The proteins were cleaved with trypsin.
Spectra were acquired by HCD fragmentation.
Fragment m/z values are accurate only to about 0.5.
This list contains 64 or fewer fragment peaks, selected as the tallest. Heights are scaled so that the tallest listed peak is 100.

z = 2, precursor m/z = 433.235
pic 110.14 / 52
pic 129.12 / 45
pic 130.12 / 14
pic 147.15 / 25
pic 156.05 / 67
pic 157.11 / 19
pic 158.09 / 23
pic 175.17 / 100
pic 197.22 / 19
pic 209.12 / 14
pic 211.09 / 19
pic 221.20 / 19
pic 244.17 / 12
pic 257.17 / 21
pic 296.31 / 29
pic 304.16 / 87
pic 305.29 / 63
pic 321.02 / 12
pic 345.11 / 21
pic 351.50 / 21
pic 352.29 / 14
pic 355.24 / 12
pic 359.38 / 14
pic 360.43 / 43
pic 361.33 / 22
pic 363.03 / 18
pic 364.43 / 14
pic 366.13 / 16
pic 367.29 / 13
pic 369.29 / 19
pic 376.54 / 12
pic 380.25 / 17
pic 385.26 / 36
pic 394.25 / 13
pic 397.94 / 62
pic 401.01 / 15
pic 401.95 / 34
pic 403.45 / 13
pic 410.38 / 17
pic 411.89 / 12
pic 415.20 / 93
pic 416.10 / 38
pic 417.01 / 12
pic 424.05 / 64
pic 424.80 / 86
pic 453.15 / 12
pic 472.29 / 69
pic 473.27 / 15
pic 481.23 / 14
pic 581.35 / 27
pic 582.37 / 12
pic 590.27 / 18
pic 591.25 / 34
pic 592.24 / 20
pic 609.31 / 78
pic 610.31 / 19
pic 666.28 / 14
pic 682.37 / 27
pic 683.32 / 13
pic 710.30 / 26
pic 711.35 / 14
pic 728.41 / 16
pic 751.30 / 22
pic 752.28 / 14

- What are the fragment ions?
  175.17 [y1 +R], 385.26 [y3 +PL], 472.29 [y4 +S], 609.31 [y5 +H], 369.29 [y6++ +Q], 397.94 [y7++ +G], 129.12 [b2 +AG], 257.17 [b3 +Q], 394.25 [b4 +H], 481.23 [b5 +S], 158.09 [y1-NH3], 424.05 [precursor-H2O++], 110.14 [immonium H], 473.27 [y4 M+1], 610.31 [y5 M+1]

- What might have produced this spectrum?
  - AGQHSPLR, probability 99%

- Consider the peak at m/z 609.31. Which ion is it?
  The ion y5 gives the peak at m/z 609.31; it corresponds to the last 5 residues (HSPLR), charge 1+.

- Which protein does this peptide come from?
  Sentrin-specific protease 3 (Senp3, Q9EP97), residues 297 to 304.